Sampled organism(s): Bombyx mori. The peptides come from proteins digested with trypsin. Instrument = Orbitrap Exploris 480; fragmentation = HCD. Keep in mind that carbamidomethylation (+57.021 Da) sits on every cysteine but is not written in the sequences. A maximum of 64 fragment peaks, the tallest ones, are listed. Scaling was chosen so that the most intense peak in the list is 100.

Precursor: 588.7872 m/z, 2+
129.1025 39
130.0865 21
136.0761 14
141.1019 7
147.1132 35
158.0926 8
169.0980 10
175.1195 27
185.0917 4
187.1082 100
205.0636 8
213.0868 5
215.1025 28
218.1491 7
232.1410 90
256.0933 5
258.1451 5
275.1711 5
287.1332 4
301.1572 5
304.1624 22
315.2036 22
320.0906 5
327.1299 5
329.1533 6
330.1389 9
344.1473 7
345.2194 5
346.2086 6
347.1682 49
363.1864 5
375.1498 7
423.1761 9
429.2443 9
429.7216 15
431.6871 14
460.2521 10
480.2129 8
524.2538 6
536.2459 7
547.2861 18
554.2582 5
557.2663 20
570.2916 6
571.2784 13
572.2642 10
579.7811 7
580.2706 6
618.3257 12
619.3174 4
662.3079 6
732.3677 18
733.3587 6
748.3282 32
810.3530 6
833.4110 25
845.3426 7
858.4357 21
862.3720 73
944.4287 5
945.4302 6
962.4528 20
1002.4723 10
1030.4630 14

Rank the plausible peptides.
1) YSREPDNPAK, 99%

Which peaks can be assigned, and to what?
* 147.1132 = y1+
* 218.1491 = y2+
* 315.2036 = y3+
* 429.2443 = y4+
* 536.2459 = b4+
* 748.3282 = b6+
* 862.3720 = b7+
* 431.6871 = b7++
* 480.2129 = b8++
* 1030.4630 = b9+
* 129.1025 = y1-H2O+
* 130.0865 = y1-NH3+
* 845.3426 = b7-NH3+
* 423.1761 = b7-NH3++
* 579.7811 = prec-H2O++
* 580.2706 = prec-NH3++
* 327.1299 = internal PDN
* 136.0761 = Imm-Y